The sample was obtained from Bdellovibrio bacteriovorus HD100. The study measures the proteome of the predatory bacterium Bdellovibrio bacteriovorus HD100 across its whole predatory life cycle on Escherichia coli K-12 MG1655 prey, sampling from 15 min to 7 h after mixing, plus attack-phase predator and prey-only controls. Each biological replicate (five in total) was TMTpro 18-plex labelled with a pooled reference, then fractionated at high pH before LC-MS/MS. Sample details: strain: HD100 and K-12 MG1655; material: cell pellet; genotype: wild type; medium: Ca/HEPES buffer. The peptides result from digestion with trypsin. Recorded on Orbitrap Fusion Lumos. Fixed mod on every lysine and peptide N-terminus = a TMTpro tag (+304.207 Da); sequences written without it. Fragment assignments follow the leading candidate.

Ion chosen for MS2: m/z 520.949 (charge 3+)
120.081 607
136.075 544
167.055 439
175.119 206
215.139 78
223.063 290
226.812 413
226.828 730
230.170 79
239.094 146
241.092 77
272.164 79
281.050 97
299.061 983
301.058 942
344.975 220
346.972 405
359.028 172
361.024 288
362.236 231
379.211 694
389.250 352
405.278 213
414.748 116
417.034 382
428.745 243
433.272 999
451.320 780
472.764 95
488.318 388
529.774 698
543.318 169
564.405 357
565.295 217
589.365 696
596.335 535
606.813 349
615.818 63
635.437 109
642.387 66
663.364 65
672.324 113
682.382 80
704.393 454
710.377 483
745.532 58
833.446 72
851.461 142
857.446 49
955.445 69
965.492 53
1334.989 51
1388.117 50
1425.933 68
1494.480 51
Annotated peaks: [(120.081, "Imm-F"), (136.075, "Imm-Y"), (175.119, "y1"), (362.236, "b1"), (389.250, "y3"), (405.278, "a2"), (433.272, "b2"), (488.318, "y4"), (589.365, "y5"), (596.335, "b3"), (682.382, "a4"), (704.393, "y6"), (710.377, "b4"), (833.446, "y7-H2O"), (851.461, "y7"), (857.446, "b5"), (955.445, "b6-NH3")]
Matches:
  GAYNFDTVTLR (confidence 99%)
Modified residues: only the fixed ones; Monoisotopic mass: 1559.8268 Da; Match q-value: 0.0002; Observed mass: 1559.825 Da; Residues the ladder does not order: T9-L10